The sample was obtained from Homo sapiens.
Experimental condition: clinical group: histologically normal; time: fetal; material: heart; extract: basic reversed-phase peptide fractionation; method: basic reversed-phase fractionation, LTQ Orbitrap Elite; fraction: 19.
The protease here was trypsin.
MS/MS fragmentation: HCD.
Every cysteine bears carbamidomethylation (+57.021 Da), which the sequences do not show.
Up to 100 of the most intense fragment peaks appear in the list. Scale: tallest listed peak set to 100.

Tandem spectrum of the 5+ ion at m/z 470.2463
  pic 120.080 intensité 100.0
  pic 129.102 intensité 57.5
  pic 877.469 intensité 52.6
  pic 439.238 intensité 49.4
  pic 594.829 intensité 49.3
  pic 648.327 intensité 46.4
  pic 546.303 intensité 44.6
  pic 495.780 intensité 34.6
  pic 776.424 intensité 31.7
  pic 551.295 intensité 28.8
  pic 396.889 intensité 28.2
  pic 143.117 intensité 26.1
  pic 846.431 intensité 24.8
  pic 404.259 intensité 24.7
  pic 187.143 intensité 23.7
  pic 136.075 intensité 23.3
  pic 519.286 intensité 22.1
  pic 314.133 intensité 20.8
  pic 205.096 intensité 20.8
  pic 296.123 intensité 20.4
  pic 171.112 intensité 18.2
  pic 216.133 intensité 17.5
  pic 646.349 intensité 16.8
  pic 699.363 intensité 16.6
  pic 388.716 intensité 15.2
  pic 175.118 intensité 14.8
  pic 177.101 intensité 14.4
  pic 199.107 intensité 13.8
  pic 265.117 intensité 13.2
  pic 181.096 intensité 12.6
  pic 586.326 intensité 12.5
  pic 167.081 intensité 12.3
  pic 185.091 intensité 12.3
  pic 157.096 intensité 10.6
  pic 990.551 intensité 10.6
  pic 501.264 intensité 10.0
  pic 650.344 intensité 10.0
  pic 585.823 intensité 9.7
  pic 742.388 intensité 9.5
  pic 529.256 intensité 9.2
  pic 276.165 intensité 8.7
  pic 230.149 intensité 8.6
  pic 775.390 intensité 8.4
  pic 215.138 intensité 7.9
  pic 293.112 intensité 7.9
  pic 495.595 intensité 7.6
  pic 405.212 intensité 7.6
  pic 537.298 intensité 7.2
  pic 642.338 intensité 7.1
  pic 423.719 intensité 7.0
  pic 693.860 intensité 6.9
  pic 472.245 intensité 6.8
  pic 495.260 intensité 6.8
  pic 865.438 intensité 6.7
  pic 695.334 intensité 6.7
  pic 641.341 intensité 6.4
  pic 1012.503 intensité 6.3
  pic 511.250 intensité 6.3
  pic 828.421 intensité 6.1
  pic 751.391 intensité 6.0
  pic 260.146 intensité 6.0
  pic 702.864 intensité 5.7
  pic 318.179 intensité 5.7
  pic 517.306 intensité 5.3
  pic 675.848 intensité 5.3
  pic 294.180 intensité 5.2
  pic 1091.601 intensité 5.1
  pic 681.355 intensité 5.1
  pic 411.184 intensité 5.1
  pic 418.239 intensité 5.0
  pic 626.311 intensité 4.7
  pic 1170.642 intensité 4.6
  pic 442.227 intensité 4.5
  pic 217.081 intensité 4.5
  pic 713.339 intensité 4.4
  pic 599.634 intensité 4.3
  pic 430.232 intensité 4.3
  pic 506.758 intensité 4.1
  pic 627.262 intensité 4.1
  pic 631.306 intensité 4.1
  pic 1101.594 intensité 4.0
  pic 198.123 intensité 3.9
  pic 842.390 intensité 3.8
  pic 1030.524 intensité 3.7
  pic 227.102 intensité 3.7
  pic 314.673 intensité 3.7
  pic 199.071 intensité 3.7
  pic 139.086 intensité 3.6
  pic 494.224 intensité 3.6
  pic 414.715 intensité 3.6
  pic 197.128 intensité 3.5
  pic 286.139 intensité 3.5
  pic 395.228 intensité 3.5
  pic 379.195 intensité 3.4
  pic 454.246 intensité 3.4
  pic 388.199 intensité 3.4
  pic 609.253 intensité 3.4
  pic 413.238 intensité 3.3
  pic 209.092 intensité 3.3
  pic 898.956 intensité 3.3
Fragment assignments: y1 175.118, y2 276.165, y3 404.259, y4 519.286, y4++ 260.146, y5 648.327, y6 776.424, y6++ 388.716, y7 877.469, y7++ 439.238, y8 990.551, y8++ 495.780, y9 1091.601, y9++ 546.303, y10++ 594.829, y10+++ 396.889, y12++ 702.864, y13++ 751.391, y13+++ 501.264, b2 205.096, b3 318.179, b4 405.212, b8 846.431, b8++ 423.719, b9++ 472.245, b10 1030.524, y5-NH3 631.306, y7-H2O++ 430.232, y9-H2O++ 537.298, y10-H2O 1170.642, y10-H2O++ 585.823, y11-H2O++ 650.344, y12-H2O++ 693.860, y13-H2O++ 742.388, y16-H2O++ 898.956, b8-H2O 828.421, b8-H2O++ 414.715, b10-H2O 1012.503, b10-H2O++ 506.758, a2 177.101, internal GL-CO 143.117, internal PS-CO 157.096, internal PS-H2O 167.081, internal GL 171.112, internal PT-H2O 181.096, internal PS 185.091, internal TI-CO 187.143, internal TI-H2O 197.128, internal SK-H2O 198.123, internal SE-H2O 199.071, internal PT 199.107, internal EP-H2O 209.092, internal TI 215.138, internal SK 216.133, internal SE 217.081, internal EP 227.102, internal TK 230.149, internal PSE-H2O 296.123, internal PSE 314.133, internal PSEP 411.184, internal PTIT 413.238, internal KPSE 442.227, internal PSEPSE 627.262, imm F 120.080, y10-H2O++ isotope 586.326
Proposed sequence: FGLSKPSEPSEPTITKEDKTR - firm, 99%
Monoisotopic mass: 2346.2067 Da
Protein: Titin (TTN, Q8WZ42)
Residues: 32127-32147
Neutral mass: 2346.195 Da
Stretches of unproven order: F1-G2, K5-E8